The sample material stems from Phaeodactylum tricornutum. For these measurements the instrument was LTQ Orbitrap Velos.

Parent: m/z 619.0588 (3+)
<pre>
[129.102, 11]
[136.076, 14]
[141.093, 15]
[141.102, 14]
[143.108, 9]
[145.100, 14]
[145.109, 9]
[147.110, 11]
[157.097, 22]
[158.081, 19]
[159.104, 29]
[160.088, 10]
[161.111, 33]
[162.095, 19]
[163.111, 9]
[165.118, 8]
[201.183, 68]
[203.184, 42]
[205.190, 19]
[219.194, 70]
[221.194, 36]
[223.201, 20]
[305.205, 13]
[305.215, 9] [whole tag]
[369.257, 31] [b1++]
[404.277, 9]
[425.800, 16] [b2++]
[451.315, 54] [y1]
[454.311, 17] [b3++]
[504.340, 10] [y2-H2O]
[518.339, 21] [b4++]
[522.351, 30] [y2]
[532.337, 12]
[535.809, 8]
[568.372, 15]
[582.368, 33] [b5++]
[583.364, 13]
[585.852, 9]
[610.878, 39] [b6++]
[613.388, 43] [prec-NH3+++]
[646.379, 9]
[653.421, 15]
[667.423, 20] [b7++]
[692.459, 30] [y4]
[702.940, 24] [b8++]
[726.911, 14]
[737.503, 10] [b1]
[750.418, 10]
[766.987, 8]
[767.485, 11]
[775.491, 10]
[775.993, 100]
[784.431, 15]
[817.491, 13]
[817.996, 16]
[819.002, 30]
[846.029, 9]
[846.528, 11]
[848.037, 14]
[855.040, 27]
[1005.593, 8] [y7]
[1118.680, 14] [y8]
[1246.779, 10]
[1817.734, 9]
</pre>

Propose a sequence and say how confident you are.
{"(itraq8)-K(itraq8)LGQQGLAK(itraq8)": 0.99}

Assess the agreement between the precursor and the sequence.
Against the calculated m/z of 619.0679, the error is -14.7 ppm.

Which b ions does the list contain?
b1, b2, b3, b4, b5, b6, b7 and b8.

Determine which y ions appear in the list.
y1, y2, y4, y7 and y8.